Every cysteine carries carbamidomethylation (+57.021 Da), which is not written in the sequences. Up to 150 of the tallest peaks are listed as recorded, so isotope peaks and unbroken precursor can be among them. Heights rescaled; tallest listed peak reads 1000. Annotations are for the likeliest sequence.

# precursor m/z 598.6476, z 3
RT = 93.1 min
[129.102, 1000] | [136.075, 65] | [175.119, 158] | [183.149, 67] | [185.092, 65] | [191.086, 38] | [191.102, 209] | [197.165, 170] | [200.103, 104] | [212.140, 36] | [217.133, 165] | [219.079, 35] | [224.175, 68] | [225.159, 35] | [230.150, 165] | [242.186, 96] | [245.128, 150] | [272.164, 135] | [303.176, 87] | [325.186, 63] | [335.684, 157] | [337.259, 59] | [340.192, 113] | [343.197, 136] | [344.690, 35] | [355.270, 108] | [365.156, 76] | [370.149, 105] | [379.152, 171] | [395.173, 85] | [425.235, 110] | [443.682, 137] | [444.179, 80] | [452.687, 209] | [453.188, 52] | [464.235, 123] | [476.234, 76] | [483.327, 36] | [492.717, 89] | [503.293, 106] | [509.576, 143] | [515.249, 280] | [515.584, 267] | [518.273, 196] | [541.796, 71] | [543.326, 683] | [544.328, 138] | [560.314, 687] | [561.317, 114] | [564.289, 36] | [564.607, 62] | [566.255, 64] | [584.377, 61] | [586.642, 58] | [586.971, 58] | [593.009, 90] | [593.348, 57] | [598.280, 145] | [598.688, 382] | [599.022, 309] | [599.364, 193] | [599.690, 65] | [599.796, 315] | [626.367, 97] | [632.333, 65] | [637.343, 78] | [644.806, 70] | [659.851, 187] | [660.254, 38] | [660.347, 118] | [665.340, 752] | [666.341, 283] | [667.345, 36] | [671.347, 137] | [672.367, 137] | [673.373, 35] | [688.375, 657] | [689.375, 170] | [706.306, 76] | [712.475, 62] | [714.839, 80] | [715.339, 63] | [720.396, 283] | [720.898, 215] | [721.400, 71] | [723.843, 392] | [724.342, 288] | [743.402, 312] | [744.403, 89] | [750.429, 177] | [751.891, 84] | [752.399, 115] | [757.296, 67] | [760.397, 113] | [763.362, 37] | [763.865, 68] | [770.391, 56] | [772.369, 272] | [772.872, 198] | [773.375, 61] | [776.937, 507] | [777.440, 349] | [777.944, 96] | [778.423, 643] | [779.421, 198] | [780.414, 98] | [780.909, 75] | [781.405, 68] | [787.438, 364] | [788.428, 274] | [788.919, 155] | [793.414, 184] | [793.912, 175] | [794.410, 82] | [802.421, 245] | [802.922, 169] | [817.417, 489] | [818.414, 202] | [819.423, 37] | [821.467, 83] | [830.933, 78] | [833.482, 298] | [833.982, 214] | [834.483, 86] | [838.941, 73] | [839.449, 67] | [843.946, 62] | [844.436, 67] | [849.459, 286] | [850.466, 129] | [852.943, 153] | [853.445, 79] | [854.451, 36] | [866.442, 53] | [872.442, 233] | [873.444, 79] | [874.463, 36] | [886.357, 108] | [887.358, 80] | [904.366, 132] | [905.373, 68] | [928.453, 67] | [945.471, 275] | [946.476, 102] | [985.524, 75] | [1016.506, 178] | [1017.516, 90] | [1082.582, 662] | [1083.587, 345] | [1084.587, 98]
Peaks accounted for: 191.102 y2, 476.234 y5, 632.333 y6, 760.397 y7, 817.417 y8, 945.471 y9, 1016.506 y10, 518.273 b4, 665.340 b5, 778.423 b6, 849.459 b7, 425.235 b7 2+, 659.851 b11 2+, 751.891 b13 2+, 802.421 b14 2+, 852.943 b15 2+, 928.453 y9-NH3, 464.235 y9-H2O 2+, 793.414 b14-H2O 2+, 843.946 b15-H2O 2+, 844.436 b15-NH3 2+, 637.343 a5, 750.429 a6, 821.467 a7, 136.075 imm(Y), 660.347 b11 2+ isotope, 666.341 b5 isotope, 667.345 b5 2nd isotope, 752.399 b13 2+ isotope, 779.421 b6 isotope, 793.912 b14-H2O 2+ isotope, 794.410 b14-H2O 2+ 2nd isotope, 802.922 b14 2+ isotope, 818.414 y8 isotope, 819.423 y8 2nd isotope, 850.466 b7 isotope, 853.445 b15 2+ isotope, 946.476 y9 isotope, 1017.516 y10 isotope
Candidate sequences:
- RPTYFIAQGQRPSTTA - confident
Modifications: none
Elemental formula: C79H124N24O24
Precursor error: -0.6 ppm
Share of listed intensity explained: 28%
Bonds covered: 11 of 15
Likely also present: KLIGATKPLEAEPGTIR [z=3] - 175.119 y1, 242.186 b2, 355.270 b3, 483.327 b5, 543.326 y5, 584.377 b6, 672.367 y6, 712.475 b7, 743.402 y7, 872.442 y8, 985.524 y9, 1082.582 y10

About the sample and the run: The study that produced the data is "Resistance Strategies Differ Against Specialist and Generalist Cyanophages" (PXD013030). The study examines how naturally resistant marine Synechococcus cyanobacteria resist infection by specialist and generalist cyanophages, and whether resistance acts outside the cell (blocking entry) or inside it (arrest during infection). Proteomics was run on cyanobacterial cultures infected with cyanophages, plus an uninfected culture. Recorded for this sample: organism: Synechococcus; treatment: cyanophage infection. Proteolysis was carried out with trypsin. The fragmentation method was HCD, and the measurements were made on Q Exactive.